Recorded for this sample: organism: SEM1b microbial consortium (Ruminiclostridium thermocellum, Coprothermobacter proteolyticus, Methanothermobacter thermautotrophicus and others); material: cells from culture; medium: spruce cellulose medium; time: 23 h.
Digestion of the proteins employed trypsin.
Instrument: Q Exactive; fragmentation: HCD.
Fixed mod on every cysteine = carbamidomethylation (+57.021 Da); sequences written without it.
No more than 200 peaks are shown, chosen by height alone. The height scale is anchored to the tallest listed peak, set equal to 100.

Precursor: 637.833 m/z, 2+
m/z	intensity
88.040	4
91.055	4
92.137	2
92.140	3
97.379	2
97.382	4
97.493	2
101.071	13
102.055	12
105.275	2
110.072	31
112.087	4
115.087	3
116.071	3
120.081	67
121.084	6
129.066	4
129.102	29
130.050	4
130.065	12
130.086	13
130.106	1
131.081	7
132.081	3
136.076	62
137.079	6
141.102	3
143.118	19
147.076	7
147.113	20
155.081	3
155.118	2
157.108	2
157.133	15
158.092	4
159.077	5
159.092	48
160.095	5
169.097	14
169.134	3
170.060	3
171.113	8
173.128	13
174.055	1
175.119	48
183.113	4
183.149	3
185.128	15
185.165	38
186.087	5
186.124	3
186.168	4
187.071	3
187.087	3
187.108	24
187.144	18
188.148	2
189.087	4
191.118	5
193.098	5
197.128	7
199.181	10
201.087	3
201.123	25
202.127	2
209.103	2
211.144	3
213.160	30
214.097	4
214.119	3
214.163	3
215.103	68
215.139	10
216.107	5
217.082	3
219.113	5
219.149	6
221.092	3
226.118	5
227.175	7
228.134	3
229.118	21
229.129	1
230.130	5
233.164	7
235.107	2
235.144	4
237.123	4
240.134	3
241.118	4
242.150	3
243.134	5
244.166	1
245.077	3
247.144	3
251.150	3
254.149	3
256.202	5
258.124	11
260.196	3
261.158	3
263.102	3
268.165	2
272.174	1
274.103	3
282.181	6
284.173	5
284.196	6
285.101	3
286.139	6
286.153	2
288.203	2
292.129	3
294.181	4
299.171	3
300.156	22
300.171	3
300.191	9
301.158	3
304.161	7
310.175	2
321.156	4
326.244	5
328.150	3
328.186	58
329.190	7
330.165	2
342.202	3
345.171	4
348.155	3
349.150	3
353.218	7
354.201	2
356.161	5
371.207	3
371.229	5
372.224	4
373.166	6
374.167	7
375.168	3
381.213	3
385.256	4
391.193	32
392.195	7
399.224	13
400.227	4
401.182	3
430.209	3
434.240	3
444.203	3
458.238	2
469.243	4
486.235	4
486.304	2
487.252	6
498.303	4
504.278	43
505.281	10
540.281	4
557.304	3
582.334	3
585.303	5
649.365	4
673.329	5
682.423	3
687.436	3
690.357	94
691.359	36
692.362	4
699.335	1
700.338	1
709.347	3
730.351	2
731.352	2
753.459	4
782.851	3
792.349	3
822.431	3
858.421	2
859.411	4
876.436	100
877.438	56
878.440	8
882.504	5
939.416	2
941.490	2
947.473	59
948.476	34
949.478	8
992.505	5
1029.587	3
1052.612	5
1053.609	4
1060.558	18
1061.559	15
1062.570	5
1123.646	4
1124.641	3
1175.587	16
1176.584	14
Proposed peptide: VDLAWWLSER 99%
Modified residues: none; Formula: C60H87N15O16; Monoisotopic mass: 1273.6455 Da; Bonds covered: 9 of 9; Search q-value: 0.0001; Taxon: Coprothermobacter proteolyticus; Observed mass: 1273.651 Da
Labelled peaks:
- 88.040: imm D
- 102.055: imm E
- 112.087: imm R-NH3
- 157.108: y(1)-H2O
- 157.133: int(LA-CO)
- 158.092: y(1)-NH3
- 159.092: imm W
- 160.095: imm W iso1
- 173.128: int(LS-CO)
- 175.119: y(1)
- 183.113: int(LS-H2O)
- 185.128: int(LA)
- 187.108: a(2)
- 189.087: int(SE-CO)
- 201.123: int(LS)
- 202.127: int(LS) iso1
- 215.103: b(2)
- 216.107: b(2) iso1
- 217.082: int(SE)
- 229.118: int(DL)
- 230.130: int(AW-CO)
- 258.124: int(AW)
- 272.174: int(WL-CO)
- 286.153: y(2)-H2O
- 300.156: int(DLA)
- 300.171: int(WL)
- 300.191: a(3)
- 301.158: int(DLA) iso1
- 304.161: y(2)
- 310.175: b(3)-H2O
- 328.186: b(3)
- 329.190: b(3) iso1
- 330.165: int(LSE)
- 345.171: int(WW-CO)
- 371.207: int(LAW)
- 371.229: a(4)
- 373.166: int(WW)
- 374.167: y(3)-NH3
- 375.168: y(3)-NH3 iso1
- 381.213: b(4)-H2O
- 391.193: y(3)
- 392.195: y(3) iso1
- 399.224: b(4)
- 400.227: b(4) iso1
- 430.209: y(6)-NH3^2
- 444.203: int(AWW)
- 486.235: int(DLAW)
- 487.252: y(4)-NH3
- 504.278: y(4)
- 505.281: y(4) iso1
- 557.304: a(5)
- 585.303: b(5)
- 673.329: y(5)-NH3
- 690.357: y(5)
- 691.359: y(5) iso1
- 692.362: y(5) iso2
- 858.421: y(6)-H2O
- 859.411: y(6)-NH3
- 876.436: y(6)
- 877.438: y(6) iso1
- 878.440: y(6) iso2
- 947.473: y(7)
- 948.476: y(7) iso1
- 949.478: y(7) iso2
- 1060.558: y(8)
- 1061.559: y(8) iso1
- 1062.570: y(8) iso2
- 1175.587: y(9)
- 1176.584: y(9) iso1